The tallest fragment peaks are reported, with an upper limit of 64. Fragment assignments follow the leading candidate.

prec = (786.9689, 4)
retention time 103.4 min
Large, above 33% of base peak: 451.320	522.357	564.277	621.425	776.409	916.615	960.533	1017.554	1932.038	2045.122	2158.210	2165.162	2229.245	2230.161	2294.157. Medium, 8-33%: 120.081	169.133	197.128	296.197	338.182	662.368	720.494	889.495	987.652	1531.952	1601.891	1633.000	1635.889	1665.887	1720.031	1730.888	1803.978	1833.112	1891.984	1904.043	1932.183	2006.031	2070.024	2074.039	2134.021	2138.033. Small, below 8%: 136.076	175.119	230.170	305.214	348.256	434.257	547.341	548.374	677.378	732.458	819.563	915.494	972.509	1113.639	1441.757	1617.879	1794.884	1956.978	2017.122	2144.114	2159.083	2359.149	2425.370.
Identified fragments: no assignments
Sequence: unknown
Neutral mass: 3143.846 Da

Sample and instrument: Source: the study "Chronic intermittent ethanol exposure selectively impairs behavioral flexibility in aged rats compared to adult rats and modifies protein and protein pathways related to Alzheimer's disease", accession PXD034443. Biological source: Rattus norvegicus. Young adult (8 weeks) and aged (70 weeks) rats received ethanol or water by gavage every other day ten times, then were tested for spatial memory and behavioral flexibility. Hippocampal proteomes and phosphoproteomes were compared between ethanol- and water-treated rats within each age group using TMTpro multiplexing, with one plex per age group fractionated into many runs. The sample: material: hippocampus; time: aged (70 weeks old at start); tmt mix: ethanol gavage and water gavage rats; fraction: 14. The protein sample was treated with trypsin for digestion. Data acquired on Q Exactive HF.